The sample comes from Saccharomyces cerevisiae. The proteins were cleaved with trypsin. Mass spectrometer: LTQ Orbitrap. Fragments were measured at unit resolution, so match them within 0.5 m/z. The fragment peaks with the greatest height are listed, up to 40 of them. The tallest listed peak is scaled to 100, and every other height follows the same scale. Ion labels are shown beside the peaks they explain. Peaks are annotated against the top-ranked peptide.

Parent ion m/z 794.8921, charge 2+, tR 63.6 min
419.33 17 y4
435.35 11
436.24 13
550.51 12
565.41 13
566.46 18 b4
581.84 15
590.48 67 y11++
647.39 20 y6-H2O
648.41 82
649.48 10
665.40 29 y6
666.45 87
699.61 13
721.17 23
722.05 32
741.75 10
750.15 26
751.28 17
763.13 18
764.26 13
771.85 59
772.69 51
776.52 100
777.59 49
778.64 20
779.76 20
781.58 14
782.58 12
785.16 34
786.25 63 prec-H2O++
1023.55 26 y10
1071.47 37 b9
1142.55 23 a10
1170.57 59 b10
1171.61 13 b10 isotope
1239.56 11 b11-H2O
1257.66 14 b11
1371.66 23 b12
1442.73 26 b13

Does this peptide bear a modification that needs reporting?
No reportable modification.

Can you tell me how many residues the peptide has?
14 residues.

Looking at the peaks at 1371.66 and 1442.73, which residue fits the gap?
Gap: 71.07 | Match: alanine (A) | Residue mass: 71.04

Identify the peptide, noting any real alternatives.
FFDRPSSSFVSNAK (0.99)